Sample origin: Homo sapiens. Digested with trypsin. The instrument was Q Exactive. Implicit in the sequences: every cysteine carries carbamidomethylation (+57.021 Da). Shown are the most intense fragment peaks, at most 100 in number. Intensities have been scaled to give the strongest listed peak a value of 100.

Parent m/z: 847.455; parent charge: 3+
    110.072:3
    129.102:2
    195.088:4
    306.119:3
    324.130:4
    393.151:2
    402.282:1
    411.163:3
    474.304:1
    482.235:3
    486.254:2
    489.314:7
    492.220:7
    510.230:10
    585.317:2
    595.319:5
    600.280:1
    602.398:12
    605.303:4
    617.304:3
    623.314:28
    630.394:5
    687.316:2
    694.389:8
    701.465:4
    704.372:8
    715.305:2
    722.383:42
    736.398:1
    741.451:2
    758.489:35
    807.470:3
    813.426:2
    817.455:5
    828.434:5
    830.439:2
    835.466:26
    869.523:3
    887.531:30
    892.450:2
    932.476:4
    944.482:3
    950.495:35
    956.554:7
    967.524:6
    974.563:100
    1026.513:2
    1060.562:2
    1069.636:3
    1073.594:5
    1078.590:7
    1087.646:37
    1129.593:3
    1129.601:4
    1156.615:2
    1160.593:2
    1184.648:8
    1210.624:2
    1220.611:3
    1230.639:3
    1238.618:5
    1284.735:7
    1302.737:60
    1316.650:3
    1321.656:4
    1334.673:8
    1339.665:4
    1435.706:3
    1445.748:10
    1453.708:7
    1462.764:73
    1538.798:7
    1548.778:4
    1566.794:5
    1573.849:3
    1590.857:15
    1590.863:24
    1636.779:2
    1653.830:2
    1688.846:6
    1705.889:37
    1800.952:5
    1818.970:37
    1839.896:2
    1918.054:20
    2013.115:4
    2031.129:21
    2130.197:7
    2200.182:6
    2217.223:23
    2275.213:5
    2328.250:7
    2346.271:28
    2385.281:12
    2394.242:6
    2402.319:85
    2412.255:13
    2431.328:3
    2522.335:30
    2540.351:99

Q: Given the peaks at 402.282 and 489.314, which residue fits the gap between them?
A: Taking the difference yields 87.032, in agreement with serine (S), residue mass 87.032.

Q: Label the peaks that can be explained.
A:
402.282 y3
489.314 y4
602.398 y5
701.465 y6
758.489 y7
887.531 y8
974.563 y9
1087.646 y10
1302.737 y12
1462.764 y13
1590.863 y14
1705.889 y15
1818.970 y16
1918.054 y17
2031.129 y18
2130.197 y19
2217.223 y20
2346.271 y21
195.088 b2
324.130 b3
411.163 b4
510.230 b5
623.314 b6
722.383 b7
835.466 b8
950.495 b9
1078.590 b10
1238.618 b11
1339.665 b12
1453.708 b13
1566.794 b14
1653.830 b15
1839.896 b17
2394.242 b22
129.102 y1-H2O
869.523 y8-H2O
956.554 y9-H2O
1069.636 y10-H2O
1284.735 y12-H2O
1445.748 y13-NH3
1573.849 y14-NH3
1800.952 y16-H2O
2013.115 y18-H2O
2200.182 y20-NH3
2328.250 y21-H2O
2385.281 y22-H2O
306.119 b3-H2O
393.151 b4-H2O
492.220 b5-H2O
605.303 b6-H2O
704.372 b7-H2O
817.455 b8-H2O
932.476 b9-H2O
1220.611 b11-H2O
1321.656 b12-H2O
1435.706 b13-H2O
1548.778 b14-H2O
482.235 a5
595.319 a6
694.389 a7
807.470 a8
1210.624 a11
1538.798 a14
2540.351 precursor
110.072 imm. H

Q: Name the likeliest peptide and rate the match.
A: HGESVLVLDKCTNLSEGVLSVRK
Estimated probability: 99%

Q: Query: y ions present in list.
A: y3, y4, y5, y6, y7, y8, y9, y10, y12, y13, y14, y15, y16, y17, y18, y19, y20 and y21.

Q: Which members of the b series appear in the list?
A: b2, b3, b4, b5, b6, b7, b8, b9, b10, b11, b12, b13, b14, b15, b17 and b22.

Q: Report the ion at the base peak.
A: The peak at m/z 974.563 is the ion y9, which here means the last 9 residues (SEGVLSVRK), charge 1+.